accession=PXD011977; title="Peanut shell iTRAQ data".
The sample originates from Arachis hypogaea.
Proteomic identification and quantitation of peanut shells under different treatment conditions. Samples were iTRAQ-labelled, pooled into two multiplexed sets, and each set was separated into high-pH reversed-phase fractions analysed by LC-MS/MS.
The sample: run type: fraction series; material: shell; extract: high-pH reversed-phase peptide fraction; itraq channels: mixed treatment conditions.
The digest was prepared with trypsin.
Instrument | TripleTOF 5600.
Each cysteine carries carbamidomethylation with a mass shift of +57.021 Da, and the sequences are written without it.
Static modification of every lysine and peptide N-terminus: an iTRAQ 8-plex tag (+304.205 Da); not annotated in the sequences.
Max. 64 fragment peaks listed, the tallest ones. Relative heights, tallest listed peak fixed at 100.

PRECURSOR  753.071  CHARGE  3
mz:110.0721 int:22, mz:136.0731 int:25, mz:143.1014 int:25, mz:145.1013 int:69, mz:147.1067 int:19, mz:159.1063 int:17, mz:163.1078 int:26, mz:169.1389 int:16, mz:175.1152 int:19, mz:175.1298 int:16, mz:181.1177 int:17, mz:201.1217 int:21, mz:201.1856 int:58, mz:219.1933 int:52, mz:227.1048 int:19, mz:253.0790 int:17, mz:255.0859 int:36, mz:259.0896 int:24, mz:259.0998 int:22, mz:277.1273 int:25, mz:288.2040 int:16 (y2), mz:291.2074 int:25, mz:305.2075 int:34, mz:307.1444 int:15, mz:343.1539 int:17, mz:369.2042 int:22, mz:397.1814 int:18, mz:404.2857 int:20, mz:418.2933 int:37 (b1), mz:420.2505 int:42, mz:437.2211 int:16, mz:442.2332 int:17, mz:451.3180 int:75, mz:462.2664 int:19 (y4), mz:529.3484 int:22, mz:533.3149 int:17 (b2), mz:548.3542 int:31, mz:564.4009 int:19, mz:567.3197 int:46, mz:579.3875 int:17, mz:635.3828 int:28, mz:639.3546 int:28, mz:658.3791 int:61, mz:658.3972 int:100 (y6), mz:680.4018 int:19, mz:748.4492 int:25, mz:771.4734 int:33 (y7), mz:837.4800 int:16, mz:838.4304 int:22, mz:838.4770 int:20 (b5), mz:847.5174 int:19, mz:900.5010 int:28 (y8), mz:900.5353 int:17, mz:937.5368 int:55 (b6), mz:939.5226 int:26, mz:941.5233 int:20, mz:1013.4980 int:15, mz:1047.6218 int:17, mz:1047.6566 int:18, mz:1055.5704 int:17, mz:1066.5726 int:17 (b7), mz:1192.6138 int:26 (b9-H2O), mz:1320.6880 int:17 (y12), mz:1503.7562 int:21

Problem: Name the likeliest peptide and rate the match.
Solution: LN(+0.98)GTFVEGSFELPVSSIR [95%]

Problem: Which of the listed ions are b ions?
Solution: b1, b2, b5, b6 and b7.

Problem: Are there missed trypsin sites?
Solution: None were missed.